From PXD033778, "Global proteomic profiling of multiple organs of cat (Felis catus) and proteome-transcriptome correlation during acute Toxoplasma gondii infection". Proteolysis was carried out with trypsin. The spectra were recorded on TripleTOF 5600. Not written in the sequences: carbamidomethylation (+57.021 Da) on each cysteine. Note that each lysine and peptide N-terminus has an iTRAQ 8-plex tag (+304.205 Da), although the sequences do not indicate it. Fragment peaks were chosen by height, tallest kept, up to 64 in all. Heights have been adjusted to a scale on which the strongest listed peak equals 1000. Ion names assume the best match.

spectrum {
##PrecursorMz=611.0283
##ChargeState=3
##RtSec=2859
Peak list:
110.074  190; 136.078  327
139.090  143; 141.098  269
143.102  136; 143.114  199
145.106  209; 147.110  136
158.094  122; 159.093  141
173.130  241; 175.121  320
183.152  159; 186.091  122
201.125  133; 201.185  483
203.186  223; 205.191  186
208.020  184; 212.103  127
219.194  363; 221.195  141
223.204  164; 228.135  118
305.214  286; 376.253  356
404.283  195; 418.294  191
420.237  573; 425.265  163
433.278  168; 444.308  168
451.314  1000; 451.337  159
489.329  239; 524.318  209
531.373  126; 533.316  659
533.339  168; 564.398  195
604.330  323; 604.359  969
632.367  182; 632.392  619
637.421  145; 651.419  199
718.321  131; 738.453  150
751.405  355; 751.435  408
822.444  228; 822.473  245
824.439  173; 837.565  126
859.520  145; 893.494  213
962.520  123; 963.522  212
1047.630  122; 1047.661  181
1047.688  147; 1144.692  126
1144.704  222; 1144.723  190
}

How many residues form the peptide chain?
It contains 12 residues.

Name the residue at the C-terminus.
The residue is lysine (K).

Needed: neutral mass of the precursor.
Taking the proton mass 1.00728 off the m/z and then multiplying by 3 gives 1830.063 Da.

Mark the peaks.
  451.31 y1
  604.36 b3
  751.44 b4
  376.25 b1
  822.47 b5
  489.33 b2
  893.49 b6
  651.42 y3
  564.40 y2
  738.45 y4
  962.52 b7-H2O

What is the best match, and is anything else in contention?
AIDFAASLSSLK
Est. probability: 0.99

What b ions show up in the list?
b1, b2, b3, b4, b5 and b6.